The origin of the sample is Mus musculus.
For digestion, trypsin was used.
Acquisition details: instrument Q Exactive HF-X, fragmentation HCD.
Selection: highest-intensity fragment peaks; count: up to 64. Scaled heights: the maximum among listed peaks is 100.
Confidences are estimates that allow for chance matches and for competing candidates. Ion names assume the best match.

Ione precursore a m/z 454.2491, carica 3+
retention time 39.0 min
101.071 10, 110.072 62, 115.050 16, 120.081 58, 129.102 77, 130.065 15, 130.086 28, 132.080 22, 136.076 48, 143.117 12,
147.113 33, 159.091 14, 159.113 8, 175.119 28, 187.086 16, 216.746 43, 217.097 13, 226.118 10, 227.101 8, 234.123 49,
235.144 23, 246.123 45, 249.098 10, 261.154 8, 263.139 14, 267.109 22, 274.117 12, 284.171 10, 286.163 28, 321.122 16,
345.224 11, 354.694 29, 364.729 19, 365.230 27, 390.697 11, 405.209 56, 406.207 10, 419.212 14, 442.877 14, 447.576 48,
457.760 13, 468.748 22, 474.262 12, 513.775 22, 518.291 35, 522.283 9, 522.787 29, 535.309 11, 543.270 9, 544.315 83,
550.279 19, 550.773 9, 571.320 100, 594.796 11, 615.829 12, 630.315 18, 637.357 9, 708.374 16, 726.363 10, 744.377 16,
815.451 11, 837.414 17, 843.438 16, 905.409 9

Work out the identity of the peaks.
147.113 y1; 261.154 y2; 405.209 y4; 518.291 y5; 544.315 y11^2+; 637.357 y12^2+; 274.117 b2; 744.377 b7; 843.438 b8; 129.102 y1-H2O; 130.086 y1-NH3; 535.309 y11-H2O^2+; 726.363 b7-H2O; 246.123 a2; 815.451 a8; 159.091 imm(W)

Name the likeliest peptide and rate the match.
SWGRVGTVIGSNK (prob. 0.99)

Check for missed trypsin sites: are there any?
The number of missed sites is 1: after R4.

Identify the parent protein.
Poly [ADP-ribose] polymerase (Parp1, Q921K2), residues 588 to 600.

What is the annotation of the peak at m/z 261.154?
For m/z 261.154, the assignment is y2: the last 2 residues (NK), charge 1+.